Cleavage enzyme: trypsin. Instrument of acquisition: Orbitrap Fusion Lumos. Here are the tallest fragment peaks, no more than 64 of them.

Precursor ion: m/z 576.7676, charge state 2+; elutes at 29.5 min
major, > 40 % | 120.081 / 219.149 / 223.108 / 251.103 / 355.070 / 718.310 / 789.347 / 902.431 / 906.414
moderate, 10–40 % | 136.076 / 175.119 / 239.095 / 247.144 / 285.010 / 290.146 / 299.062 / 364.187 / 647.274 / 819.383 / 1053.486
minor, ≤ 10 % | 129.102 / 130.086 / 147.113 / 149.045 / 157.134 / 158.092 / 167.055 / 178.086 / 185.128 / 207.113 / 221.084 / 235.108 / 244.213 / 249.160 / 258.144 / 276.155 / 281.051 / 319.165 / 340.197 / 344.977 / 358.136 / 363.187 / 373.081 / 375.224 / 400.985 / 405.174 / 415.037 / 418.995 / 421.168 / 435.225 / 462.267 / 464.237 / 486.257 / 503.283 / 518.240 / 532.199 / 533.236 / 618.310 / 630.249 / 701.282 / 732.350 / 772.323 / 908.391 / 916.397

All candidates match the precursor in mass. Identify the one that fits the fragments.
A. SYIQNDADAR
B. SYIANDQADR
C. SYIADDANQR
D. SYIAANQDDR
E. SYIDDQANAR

Choice D, SYIAANQDDR. The matched b and y ions number 5 for A, 8 for B, 7 for C, 11 for D and 5 for E.

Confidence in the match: 0.99
Peak assignments: [(136.076, "immonium Y"), (157.134, "internal-IA-CO"), (158.092, "y1-NH3"), (175.119, "y1"), (185.128, "internal-IA"), (223.108, "a2"), (251.103, "b2"), (290.146, "y2"), (358.136, "internal-NQD"), (364.187, "b3"), (405.174, "y3"), (435.225, "b4"), (533.236, "y4"), (630.249, "y5-NH3"), (647.274, "y5"), (701.282, "y6-NH3"), (718.310, "y6"), (772.323, "y7-NH3"), (789.347, "y7"), (902.431, "y8")]
Likely also present: VFSSNDQVEK, 2+, precursor 576.78. Ions: y1 147.113, b2 247.144, y2 276.155, y3 375.224, y4 503.283, y5 618.310, y6 732.350, y7 819.383, y8 906.414, y9 1053.486